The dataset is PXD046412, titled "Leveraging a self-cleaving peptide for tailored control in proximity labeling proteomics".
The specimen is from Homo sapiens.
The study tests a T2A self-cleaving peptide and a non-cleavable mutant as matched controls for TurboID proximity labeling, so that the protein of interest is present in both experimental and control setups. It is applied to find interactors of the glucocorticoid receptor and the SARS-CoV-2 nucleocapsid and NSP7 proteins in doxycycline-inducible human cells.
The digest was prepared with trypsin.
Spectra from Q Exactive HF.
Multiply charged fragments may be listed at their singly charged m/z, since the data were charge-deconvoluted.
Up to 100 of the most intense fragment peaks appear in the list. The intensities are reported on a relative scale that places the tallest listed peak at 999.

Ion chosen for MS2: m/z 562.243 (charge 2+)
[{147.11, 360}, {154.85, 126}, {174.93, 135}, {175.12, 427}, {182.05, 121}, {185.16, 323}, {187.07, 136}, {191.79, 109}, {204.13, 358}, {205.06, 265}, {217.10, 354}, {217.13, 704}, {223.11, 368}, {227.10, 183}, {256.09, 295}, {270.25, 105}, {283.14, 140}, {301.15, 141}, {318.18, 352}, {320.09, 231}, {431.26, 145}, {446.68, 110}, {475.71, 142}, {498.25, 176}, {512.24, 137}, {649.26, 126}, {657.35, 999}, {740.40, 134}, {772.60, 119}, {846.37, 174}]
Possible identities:
#1 M(+15.99)GDM(+15.99)PEINGK, 99%
Modifications: oxidation on M1 and oxidation on M4; Chemical formula: C44H74N12O18S2; Intensity explained: 44%; Precursor neutral mass: 1122.471 Da
Annotation: y(1) (147.11), y(2) (204.13), b(2) (205.06), b(3)-CH4SO (256.09), y(3)-NH3 (301.15), y(3) (318.18), b(3) (320.09), y(4) (431.26), y(6) (657.35), y(7)-CH4SO (740.40)